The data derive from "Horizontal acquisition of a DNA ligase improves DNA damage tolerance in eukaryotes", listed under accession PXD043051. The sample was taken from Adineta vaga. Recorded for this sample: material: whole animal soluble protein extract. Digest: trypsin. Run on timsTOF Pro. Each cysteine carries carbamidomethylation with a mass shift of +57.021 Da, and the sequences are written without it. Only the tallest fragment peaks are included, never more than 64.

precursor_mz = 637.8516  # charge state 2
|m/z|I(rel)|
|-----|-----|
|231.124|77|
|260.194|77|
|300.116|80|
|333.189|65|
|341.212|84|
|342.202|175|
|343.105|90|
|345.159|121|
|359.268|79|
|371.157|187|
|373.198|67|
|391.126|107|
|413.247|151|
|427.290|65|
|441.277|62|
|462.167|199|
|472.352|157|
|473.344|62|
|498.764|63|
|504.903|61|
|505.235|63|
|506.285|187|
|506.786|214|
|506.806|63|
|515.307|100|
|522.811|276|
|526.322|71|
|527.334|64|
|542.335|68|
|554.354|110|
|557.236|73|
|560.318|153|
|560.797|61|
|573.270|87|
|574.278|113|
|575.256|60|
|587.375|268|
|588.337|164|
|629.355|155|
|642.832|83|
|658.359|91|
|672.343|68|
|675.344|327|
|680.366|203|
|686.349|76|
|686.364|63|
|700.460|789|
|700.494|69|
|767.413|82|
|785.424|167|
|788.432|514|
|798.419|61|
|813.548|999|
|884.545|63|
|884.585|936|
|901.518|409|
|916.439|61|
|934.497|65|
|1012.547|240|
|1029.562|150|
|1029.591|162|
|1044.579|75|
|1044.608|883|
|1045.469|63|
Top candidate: TECALLDLVLK - 99%
PTMs: only the fixed ones | Mass error: -5.1 ppm | Cleavages seen: 8 of 10 | Protein match: Calcium-transporting ATPase (B3G3X4) | Neutral mass: 1273.689 Da | Order taken from the database: T1-E2, L10-K11
Interpreted peaks: 260.194 y2, 359.268 y3, 472.352 y4, 587.375 y5, 700.460 y6, 813.548 y7, 884.585 y8, 1044.608 y9, 522.811 y9++, 391.126 b3, 462.167 b4, 575.256 b5, 916.439 b8, 557.236 b5-H2O, 342.202 internal-LLD, 345.159 internal-CAL